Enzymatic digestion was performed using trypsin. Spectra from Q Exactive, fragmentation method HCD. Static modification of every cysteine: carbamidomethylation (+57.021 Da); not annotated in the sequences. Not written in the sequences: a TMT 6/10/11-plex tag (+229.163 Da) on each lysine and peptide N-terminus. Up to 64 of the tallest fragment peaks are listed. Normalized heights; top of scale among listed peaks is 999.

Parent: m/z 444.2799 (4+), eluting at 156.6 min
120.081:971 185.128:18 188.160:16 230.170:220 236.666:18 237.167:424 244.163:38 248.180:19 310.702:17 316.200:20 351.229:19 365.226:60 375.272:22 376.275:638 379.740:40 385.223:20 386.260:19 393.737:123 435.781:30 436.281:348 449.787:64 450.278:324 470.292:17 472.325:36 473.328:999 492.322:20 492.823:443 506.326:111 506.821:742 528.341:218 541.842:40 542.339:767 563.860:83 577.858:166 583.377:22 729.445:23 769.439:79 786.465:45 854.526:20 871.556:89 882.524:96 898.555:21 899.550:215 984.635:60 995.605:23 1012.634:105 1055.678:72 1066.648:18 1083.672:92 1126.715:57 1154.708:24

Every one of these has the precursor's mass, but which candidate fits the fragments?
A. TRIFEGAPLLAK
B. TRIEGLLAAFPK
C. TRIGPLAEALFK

Answer B: TRIEGLLAAFPK. b and y ions matched in the spectrum: 2 for A, 17 for B and 2 for C.

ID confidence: firm, 99%
Fragment matches: F immonium = 120.081, int LA = 185.128, cleaved tag = 230.170, y2^2+ = 237.167, b2^2+ = 244.163, y3^2+ = 310.702, b4^2+ = 365.226, y1 = 376.275, b5-17^2+ = 385.223, b5^2+ = 393.737, b6^2+ = 450.278, b2-17 = 470.292, y2 = 473.328, b7^2+ = 506.821, b8^2+ = 542.339, b9^2+ = 577.858, b3-17 = 583.377, b4 = 729.445, b5-17 = 769.439, b5 = 786.465, a6 = 871.556, b6-17 = 882.524, b6 = 899.550, a7 = 984.635, b7-17 = 995.605, b7 = 1012.634, a8 = 1055.678, b8-17 = 1066.648, b8 = 1083.672, a9 = 1126.715, b9 = 1154.708